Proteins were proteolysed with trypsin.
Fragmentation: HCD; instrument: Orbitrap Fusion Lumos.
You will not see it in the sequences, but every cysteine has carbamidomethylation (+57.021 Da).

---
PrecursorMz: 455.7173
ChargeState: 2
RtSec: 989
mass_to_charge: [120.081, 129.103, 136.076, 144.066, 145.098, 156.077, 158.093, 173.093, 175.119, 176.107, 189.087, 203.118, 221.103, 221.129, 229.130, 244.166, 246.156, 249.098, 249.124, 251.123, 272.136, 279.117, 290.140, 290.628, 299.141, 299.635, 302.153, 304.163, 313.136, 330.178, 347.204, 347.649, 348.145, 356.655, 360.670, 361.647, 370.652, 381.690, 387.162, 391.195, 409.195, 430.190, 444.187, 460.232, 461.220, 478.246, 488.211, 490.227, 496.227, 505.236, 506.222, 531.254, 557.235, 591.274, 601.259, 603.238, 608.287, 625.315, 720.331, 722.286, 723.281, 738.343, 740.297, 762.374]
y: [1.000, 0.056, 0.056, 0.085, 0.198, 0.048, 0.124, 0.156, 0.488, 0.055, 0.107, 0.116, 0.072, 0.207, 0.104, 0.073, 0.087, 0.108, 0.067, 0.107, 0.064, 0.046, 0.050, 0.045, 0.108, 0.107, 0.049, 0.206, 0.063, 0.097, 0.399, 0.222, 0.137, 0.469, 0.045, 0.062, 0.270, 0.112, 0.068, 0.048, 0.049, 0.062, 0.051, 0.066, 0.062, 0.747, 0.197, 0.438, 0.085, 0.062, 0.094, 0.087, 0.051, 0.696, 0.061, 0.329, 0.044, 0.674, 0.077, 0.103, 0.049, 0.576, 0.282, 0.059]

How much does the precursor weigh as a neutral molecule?
First m/z − 1.00728, then × 2: 909.420 Da.

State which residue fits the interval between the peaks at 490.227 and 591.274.
A difference of 101.047 is observed; it matches threonine (T), residue mass 101.048.

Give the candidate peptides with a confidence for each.
ATFTGEER
ID confidence: secure

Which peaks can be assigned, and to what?
y1 = 175.119, y2 = 304.163, y4 = 490.227, y5 = 591.274, y6 = 738.343, b2 = 173.093, y1-NH3 = 158.093, y6-H2O = 720.331, y6-H2O++ = 360.670, b3-H2O = 302.153, a2 = 145.098, immonium F = 120.081
Probably mixed in: DTDRDHFMTAR (3+), giving y2 = 246.156, y3 = 347.204, y4 = 478.246, b4 = 488.211, b5 = 603.238, y5 = 625.315, b6 = 740.297, y6 = 762.374